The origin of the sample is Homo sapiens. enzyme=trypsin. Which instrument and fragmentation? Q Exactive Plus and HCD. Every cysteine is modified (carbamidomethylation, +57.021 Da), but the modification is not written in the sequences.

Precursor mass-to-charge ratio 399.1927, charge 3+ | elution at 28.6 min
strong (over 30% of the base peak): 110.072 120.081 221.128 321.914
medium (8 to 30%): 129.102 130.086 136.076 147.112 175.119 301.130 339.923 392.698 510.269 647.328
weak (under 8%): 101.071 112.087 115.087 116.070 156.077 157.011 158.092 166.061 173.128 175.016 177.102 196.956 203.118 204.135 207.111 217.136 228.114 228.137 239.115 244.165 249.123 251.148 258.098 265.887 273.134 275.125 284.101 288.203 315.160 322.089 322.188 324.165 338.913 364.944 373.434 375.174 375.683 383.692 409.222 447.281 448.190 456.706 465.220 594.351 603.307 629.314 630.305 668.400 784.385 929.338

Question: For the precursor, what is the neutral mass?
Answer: 1194.556 Da, calculated as (m/z − 1.00728) × 3.

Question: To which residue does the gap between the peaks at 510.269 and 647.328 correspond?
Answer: Observed 137.059, residue mass 137.059, matched to histidine (H).

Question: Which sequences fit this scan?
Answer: TFYHHTSFR 99%

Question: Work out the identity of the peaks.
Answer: [(175.119, "y1"), (322.188, "y2"), (409.222, "y3"), (510.269, "y4"), (647.328, "y5"), (324.165, "y5++"), (784.385, "y6"), (392.698, "y6++"), (249.123, "b2"), (275.125, "b4++"), (158.092, "y1-NH3"), (629.314, "y5-H2O"), (630.305, "y5-NH3"), (315.160, "y5-H2O++"), (383.692, "y6-H2O++"), (465.220, "y7-H2O++"), (221.128, "a2"), (239.115, "int. HT"), (273.134, "int. YH-CO"), (301.130, "int. YH"), (110.072, "imm(H)"), (112.087, "imm(R-NH3)"), (120.081, "imm(F)"), (136.076, "imm(Y)")]

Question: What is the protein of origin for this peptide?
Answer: Zinc finger protein 823 (ZNF823, P16415), residues 312 to 320.